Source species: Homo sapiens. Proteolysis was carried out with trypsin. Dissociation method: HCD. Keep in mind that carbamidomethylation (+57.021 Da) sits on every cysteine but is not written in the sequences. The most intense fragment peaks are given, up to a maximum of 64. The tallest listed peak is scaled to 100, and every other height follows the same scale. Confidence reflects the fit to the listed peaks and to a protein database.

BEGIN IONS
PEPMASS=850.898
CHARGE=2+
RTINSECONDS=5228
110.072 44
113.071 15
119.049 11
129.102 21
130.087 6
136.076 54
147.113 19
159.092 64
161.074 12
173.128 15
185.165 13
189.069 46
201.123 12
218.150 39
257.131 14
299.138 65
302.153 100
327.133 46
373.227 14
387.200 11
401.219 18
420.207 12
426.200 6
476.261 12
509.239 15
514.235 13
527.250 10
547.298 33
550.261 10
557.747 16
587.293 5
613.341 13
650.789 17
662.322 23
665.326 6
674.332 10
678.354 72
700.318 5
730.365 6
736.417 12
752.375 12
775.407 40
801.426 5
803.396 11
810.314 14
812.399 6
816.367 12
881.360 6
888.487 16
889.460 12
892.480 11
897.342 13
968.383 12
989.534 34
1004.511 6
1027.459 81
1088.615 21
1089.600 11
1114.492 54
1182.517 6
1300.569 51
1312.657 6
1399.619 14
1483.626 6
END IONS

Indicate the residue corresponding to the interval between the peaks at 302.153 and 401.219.
The residue mass of valine (V) is 99.068, which matches the gap of 99.066.

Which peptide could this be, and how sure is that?
#1 GMLVWSPNHCVSDAK (99%)

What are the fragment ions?
- 302.153: b3
- 1027.459: y9
- 159.092: immonium W
- 1114.492: y10
- 1300.569: y11
- 189.069: b2
- 110.072: immonium H
- 218.150: y2
- 129.102: y1-H2O
- 147.113: y1
- 401.219: b4
- 650.789: y11++
- 557.747: y10++
- 373.227: a4
- 514.235: y9++
- 201.123: y2-NH3
- 420.207: y4
- 161.074: a2
- 816.367: y7
- 674.332: b6
- 1483.626: b13
- 130.087: y1-NH3
- 1182.517: b10
- 700.318: y12++
- 587.293: b5

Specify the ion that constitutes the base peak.
You are looking at b3 at m/z 302.153, which corresponds to the first 3 residues (GML), charge 1+.